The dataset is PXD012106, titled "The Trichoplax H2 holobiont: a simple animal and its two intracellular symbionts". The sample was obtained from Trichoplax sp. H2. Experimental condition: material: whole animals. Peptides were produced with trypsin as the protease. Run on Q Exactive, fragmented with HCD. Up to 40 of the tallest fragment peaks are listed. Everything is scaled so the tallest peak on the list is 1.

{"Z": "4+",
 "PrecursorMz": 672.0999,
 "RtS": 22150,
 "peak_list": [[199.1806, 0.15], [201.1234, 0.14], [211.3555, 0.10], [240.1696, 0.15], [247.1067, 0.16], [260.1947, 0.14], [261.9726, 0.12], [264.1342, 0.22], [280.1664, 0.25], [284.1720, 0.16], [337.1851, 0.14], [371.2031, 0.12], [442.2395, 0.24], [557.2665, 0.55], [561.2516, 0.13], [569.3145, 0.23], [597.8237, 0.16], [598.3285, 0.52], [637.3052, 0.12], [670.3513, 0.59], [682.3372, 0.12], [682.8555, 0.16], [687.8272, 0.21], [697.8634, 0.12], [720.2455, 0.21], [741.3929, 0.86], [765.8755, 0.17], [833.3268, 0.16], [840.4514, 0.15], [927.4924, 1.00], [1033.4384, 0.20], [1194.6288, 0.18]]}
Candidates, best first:
#1 QYSEDDLKAAVATVGPISVAIDASHK [90%]
Molecular formula: C117H189N31O41 | Theoretical neutral mass: 2684.3657 Da | Precursor error: +1.8 ppm | Share of listed intensity explained: 73% | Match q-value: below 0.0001 | Source protein: Cathepsin L (TRIADDRAFT_35658, B3RS81) | Stretches of unproven order: Q1-A10, V11-V14, P16-I17, H25-K26
Peaks accounted for:
  201.1234 internal TV
  264.1342 a2
  284.1720 y2
  371.2031 y3
  442.2395 y4
  557.2665 y5
  561.2516 b10^2
  569.3145 y11^2
  597.8237 y12^2
  637.3052 b12-18^2
  670.3513 y6
  687.8272 b13-18^2
  720.2455 b6-18
  741.3929 y7
  765.8755 b15-18^2
  833.3268 b7-18
  840.4514 y8
  927.4924 y9
  1033.4384 b9-17
  1194.6288 y12